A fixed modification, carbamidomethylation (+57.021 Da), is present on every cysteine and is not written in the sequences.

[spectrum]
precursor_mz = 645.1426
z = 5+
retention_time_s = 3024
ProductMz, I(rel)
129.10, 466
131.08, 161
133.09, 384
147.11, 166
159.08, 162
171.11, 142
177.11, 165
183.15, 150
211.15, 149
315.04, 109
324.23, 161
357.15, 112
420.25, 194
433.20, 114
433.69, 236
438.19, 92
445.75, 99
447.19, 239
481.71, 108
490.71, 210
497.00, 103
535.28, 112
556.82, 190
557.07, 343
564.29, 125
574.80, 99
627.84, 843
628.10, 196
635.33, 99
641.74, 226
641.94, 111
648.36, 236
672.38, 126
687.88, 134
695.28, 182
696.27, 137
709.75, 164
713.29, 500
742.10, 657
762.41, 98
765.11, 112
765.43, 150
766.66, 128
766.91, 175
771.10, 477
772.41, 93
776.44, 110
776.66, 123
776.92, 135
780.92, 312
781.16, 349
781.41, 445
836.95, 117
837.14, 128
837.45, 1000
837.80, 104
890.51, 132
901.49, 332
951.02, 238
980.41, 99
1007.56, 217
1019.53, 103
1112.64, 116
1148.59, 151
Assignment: TGSDHTNPTSPLLVKPSDLLEENKIN(deam)SSVK
Estimated confidence: confident, 98%
Could also be: none in contention
Chemical formula: C138H229N37O51; Theoretical neutral mass: 3220.6463 Da; Precursor error: +9.4 ppm; Explained intensity: 57%; Backbone bonds with an ion: 17 of 29; Residues whose order the peaks leave open: T1-G2, S3-N7, P8-T9, P16-D18, N23-K24, S27-V29
Peaks accounted for: 129.10 -> y1-18; 131.08 -> a2; 147.11 -> y1; 159.08 -> b2; 183.15 -> internal PL-28; 211.15 -> internal PL; 324.23 -> internal PLL; 357.15 -> b7^2+; 420.25 -> y4; 445.75 -> y8^2+; 447.19 -> b9-18^2+; 490.71 -> b10-18^2+; 535.28 -> y5; 574.80 -> y10^2+; 641.74 -> prec-17^5+; 641.94 -> prec-17^5+ 13C; 648.36 -> y6; 687.88 -> y12^2+; 695.28 -> b7-18; 696.27 -> b7-17; 709.75 -> y19^3+; 713.29 -> b7; 742.10 -> y20^3+; 771.10 -> y21^3+; 837.14 -> y23^3+; 837.45 -> y15^2+; 890.51 -> y8; 901.49 -> y16^2+; 951.02 -> y17^2+; 980.41 -> b10-18; 1007.56 -> y18^2+; 1019.53 -> y9; 1112.64 -> y20^2+; 1148.59 -> y10

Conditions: Organism of origin: Homo sapiens. Proteins were proteolysed with trypsin. Tandem mass spectra were obtained by HCD.